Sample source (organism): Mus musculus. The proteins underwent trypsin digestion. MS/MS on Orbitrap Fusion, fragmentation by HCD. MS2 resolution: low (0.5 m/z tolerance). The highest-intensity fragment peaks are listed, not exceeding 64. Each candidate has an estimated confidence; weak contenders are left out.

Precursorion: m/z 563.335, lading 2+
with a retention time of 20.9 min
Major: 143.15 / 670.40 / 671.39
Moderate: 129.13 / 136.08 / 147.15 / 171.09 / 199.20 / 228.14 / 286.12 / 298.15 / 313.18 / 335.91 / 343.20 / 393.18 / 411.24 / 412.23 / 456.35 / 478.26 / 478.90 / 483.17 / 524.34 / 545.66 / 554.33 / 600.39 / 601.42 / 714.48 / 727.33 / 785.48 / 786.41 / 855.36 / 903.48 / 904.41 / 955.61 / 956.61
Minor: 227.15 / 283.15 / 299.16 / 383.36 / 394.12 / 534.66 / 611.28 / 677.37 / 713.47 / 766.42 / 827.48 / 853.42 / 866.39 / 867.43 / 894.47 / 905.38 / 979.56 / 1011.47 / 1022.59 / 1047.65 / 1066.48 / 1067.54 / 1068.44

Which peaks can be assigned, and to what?
147.15  y1 +K
670.40  y6
335.91  y6(2+)
785.48  y7 +D
393.18  y7(2+)
955.61  y9 +GL
478.26  y9(2+)
171.09  b2 +GL
228.14  b3 +G
456.35  b5 +LD
866.39  b9
979.56  b10 +I
129.13  y1-18
143.15  a2
313.18  a4
554.33  precursor-18(2+)
671.39  y6+i
786.41  y7+i
956.61  y9+i

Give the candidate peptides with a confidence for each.
GLGLDPGKQIK
Match probability: 0.99

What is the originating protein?
DNA mismatch repair protein Msh2 (Msh2, P43247), residues 502 to 512.

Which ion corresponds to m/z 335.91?
The ion observed at m/z 335.91 is y6(2+). It represents the last 6 residues (PGKQIK), charge 2+.